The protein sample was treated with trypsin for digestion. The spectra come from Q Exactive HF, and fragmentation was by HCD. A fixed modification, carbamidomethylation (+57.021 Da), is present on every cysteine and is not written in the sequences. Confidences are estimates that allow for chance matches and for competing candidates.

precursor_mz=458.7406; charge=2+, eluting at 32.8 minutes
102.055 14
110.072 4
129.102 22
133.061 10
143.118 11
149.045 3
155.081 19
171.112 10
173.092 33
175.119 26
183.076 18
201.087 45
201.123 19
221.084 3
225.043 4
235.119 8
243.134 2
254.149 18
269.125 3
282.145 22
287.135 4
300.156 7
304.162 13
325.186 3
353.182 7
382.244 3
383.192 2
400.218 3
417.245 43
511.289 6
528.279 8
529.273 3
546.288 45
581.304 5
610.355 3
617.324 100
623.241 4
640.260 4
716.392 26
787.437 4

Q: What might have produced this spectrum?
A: EAVAEIER
Reliability: almost certain

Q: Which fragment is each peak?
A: 102.055: a1; 143.118: int(AV-CO); 171.112: int(AV); 173.092: a2; 175.119: y1; 183.076: b2-H2O; 201.087: b2; 243.134: int(EI); 282.145: b3-H2O; 287.135: y2-NH3; 300.156: b3; 304.162: y2; 353.182: b4-H2O; 400.218: y3-NH3; 417.245: y3; 528.279: y4-H2O; 546.288: y4; 617.324: y5; 716.392: y6; 787.437: y7